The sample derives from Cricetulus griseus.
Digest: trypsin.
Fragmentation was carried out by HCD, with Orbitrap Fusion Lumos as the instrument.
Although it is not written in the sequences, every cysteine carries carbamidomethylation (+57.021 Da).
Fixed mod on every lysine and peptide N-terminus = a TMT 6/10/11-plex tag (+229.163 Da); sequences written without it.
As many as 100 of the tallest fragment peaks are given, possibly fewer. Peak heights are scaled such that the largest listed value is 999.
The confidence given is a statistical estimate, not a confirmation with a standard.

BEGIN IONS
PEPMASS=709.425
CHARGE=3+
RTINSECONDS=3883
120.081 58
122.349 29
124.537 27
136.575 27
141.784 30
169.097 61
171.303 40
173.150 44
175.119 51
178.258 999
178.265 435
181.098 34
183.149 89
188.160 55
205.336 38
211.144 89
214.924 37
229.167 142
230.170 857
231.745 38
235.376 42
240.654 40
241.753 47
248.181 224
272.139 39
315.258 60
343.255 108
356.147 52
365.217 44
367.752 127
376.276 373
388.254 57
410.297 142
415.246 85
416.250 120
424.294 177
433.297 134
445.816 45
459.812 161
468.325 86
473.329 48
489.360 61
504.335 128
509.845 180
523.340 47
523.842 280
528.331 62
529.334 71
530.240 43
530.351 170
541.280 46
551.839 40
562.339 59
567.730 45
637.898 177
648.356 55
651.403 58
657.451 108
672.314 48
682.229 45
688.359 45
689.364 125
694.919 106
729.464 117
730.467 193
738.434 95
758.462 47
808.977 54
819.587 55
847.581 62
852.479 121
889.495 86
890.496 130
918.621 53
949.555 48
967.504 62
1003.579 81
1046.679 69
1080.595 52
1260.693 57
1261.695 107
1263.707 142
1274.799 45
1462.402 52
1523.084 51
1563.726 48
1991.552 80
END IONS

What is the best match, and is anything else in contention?
* KFLAQLDNSFQK [confident, 99%]

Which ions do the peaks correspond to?
120.081,immonium F
230.170,intact tag
367.752,b2 2+
376.276,y1
424.294,b3 2+
459.812,b4 2+
504.335,y2
523.842,b5 2+
637.898,b7 2+
651.403,y3
694.919,b8 2+
738.434,y4
819.587,a3
847.581,b3
852.479,y5
918.621,b4
967.504,y6
1046.679,b5
1080.595,y7
1274.799,b7

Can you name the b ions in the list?
b2, b3, b4, b5, b7 and b8.

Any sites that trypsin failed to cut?
1, located after K1.